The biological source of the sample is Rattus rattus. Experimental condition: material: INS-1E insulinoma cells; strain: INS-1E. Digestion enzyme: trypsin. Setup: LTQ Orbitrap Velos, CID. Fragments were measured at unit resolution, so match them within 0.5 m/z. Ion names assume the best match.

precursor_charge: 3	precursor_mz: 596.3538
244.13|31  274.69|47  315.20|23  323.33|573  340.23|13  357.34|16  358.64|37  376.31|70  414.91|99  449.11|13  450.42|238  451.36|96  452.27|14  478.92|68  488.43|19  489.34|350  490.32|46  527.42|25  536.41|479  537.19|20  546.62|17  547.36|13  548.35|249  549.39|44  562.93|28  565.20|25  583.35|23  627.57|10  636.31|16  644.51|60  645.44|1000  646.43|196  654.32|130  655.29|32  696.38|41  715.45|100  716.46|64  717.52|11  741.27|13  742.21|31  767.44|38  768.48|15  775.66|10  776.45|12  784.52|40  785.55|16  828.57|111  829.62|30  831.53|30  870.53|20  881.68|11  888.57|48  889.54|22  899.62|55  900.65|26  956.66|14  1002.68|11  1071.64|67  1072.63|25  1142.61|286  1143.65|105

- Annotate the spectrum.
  {"274.69": "y2(2+)", "323.33": "y3(2+)", "376.31": "b1", "414.91": "b5(2+)", "450.42": "b6(2+)", "451.36": "y1", "452.27": "y1 isotope", "478.92": "b7(2+)", "489.34": "b2", "490.32": "b2 isotope", "527.42": "b8-18(2+)", "536.41": "b8(2+)", "548.35": "y2", "549.39": "y2 isotope", "562.93": "b9-18(2+)", "645.44": "y3", "646.43": "y3 isotope", "715.45": "b4", "828.57": "b5", "829.62": "b5 isotope", "831.53": "y5", "888.57": "y6", "889.54": "y6 isotope", "899.62": "b6", "900.65": "b6 isotope", "1071.64": "b8", "1142.61": "b9", "1143.65": "b9 isotope"}

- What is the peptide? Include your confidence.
  (itraq8)-ALPELAGDAPPK(itraq8), probability 99%

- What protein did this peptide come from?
  Vacuolar protein sorting 37C (Yeast) (Predicted) (Vps37c, M0R461, Rattus norvegicus), residues 162 to 173.

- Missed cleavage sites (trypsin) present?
  It has none.